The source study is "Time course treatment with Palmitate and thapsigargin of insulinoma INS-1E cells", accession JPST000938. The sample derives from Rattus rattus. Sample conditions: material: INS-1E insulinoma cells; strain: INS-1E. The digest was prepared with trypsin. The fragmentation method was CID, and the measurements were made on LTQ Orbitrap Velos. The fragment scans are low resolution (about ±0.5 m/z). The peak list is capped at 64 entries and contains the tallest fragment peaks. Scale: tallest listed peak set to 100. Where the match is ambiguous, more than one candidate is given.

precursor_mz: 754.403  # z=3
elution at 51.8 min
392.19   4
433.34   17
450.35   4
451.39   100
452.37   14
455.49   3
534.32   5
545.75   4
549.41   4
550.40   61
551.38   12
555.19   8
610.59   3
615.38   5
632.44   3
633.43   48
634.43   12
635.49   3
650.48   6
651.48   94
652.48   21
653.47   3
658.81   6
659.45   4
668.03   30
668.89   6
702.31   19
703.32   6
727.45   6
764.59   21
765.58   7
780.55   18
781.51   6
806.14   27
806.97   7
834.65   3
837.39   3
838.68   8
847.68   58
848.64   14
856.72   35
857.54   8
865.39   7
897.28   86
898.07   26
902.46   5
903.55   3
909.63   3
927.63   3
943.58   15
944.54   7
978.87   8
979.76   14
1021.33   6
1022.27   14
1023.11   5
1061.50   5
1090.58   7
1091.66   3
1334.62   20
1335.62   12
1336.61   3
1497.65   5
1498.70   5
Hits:
  [iTRAQ8plex]-QTVFYM[Oxidation]EDYLTVK[iTRAQ8plex]	very strong
Chemical formula: C90[13C]14H161N21[15N]2O30S
Bonds covered: 12 of 12
Observed mass: 2260.187 Da
Peak assignments: b1 at 433.34; y1 at 451.39; y1 isotope at 452.37; b2 at 534.32; b6^2+ at 545.75; y2 at 550.40; y2 isotope at 551.38; b7^2+ at 610.59; b3-18 at 615.38; b3 at 633.43; y3 at 651.48; y3 isotope at 652.48; b8-18^2+ at 658.81; b8^2+ at 668.03; y4 at 764.59; y4 isotope at 765.58; b4 at 780.55; b4 isotope at 781.51; b10^2+ or y10-18^2+ at 806.14; b11-18^2+ at 847.68; b11^2+ at 856.72; b12-18^2+ at 897.28; y5-18 at 909.63; y5 at 927.63; b5 at 943.58; b5 isotope at 944.54; b6 at 1090.58; b6 isotope at 1091.66; b8 at 1334.62; b8 isotope at 1335.62; b9 at 1497.65; b9 isotope at 1498.70